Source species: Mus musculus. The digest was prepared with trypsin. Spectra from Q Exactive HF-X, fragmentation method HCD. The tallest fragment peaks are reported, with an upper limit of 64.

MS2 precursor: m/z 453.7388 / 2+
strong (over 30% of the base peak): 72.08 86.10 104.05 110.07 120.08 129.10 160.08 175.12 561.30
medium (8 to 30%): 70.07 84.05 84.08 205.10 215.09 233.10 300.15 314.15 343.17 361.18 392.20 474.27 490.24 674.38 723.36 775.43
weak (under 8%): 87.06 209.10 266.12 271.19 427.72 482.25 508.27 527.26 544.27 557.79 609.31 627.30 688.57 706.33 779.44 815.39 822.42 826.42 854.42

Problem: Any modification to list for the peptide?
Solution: No, none to report.

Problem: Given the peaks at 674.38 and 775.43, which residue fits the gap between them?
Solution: The distance between the peaks is 101.05, which fits the residue mass of threonine (T), 101.05.

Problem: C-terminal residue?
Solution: Residue: arginine (R).

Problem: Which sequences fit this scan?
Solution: MTLSLADR, 0.99

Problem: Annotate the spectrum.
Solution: [(86.10, "immonium L/I"), (104.05, "immonium M"), (175.12, "y1"), (205.10, "a2"), (215.09, "b2-H2O"), (233.10, "b2"), (300.15, "internal LAD"), (343.17, "y3-H2O"), (361.18, "y3"), (474.27, "y4"), (544.27, "y5-NH3"), (561.30, "y5"), (674.38, "y6"), (775.43, "y7")]
Further peaks fit a co-eluting peptide: RADFHVGAHVNTFWR (4+, m/z 453.98): b4 490.24, y3 508.27, y4 609.31, b5 627.30, y5 723.36, y6 822.42, b8 854.42